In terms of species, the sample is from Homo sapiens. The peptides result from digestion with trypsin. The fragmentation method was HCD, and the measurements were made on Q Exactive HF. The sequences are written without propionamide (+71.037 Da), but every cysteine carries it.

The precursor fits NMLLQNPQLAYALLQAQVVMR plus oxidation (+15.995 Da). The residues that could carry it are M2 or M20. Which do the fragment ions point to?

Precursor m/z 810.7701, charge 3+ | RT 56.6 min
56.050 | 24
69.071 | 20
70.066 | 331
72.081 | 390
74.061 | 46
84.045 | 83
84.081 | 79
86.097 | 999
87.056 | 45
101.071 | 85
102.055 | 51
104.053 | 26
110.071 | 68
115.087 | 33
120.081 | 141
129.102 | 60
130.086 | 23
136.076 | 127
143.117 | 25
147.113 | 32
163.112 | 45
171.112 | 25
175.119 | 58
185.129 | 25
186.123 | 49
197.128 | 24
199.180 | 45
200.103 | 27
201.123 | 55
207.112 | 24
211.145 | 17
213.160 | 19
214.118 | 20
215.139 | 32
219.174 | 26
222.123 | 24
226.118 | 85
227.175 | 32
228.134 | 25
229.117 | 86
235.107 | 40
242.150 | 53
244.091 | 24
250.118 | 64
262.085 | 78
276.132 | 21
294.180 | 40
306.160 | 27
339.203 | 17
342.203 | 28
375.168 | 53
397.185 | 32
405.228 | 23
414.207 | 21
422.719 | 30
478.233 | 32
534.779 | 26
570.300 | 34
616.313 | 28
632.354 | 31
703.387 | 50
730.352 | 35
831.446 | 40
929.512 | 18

The site turns out to be M2: NM(ox)LLQNPQLAYALLQAQVVMR. ion(s): b2 at 262.085, b3 at 375.168 and y6 at 703.387 | fits: M2 | does not fit: M20.

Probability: 99%
Labelled peaks:
* 86.097 = imm L/I
* 72.081 = imm V
* 70.066 = imm P
* 136.076 = imm Y
* 226.118 = PQ internal
* 101.071 = imm Q
* 84.045 = imm Q-NH3
* 262.085 = b2
* 175.119 = y1
* 242.150 = LQ internal
* 375.168 = b3
* 703.387 = y6
* 87.056 = a1
* 199.180 = LL-CO internal
* 831.446 = y7
* 235.107 = AY internal
* 730.352 = b6
* 227.175 = LL internal
* 632.354 = y5
* 616.313 = b5
* 200.103 = QA internal
* 306.160 = y2
* 104.053 = imm M
* 228.134 = QV internal
* 185.129 = LA internal
* 207.112 = AY-CO internal
* 405.228 = y3
* 339.203 = PQL internal